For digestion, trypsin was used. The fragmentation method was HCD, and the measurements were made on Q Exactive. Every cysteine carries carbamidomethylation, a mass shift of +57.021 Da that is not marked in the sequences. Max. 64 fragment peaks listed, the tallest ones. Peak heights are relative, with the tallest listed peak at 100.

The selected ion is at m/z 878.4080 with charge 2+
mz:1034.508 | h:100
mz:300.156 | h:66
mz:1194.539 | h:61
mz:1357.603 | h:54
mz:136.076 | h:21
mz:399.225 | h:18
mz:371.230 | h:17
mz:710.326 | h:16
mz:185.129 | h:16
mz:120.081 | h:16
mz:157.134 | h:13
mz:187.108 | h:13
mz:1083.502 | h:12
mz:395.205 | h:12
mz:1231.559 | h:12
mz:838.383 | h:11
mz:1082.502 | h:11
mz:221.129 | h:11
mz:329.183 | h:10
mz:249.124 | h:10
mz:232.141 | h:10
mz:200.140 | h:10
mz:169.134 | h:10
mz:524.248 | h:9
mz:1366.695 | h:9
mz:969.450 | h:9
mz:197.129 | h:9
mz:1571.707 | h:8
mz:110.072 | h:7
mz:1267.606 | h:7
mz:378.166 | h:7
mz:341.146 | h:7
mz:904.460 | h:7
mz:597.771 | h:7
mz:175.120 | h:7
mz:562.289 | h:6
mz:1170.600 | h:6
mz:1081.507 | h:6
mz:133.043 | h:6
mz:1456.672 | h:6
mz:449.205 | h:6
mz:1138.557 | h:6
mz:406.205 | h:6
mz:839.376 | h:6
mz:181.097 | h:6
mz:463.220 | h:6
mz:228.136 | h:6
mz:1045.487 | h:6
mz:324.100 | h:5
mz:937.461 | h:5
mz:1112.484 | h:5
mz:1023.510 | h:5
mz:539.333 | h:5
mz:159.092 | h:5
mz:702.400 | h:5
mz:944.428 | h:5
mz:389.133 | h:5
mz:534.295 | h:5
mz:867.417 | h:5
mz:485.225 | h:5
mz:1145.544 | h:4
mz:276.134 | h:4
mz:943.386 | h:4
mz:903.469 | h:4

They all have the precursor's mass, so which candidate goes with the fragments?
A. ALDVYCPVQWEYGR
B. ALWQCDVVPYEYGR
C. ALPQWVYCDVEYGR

Answer: A
How many b and y ions match? 17 for A, 6 for B and 6 for C.

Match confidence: 0.99
Marked peaks: 175.12 = y1 | 232.14 = y2 | 395.21 = y3 | 524.25 = y4 | 710.33 = y5 | 838.38 = y6 | 937.46 = y7 | 1034.51 = y8 | 1194.54 = y9 | 597.77 = y9++ | 1357.60 = y10 | 1456.67 = y11 | 1571.71 = y12 | 185.13 = b2 | 300.16 = b3 | 399.23 = b4 | 562.29 = b5 | 157.13 = a2 | 371.23 = a4 | 534.30 = a5 | 169.13 = internal-PV-CO | 197.13 = internal-PV | 200.14 = internal-VQ-CO | 228.14 = internal-VQ | 324.10 = internal-YC | 378.17 = internal-DVY | 133.04 = imm. C(cam) | 136.08 = imm. Y | 159.09 = imm. W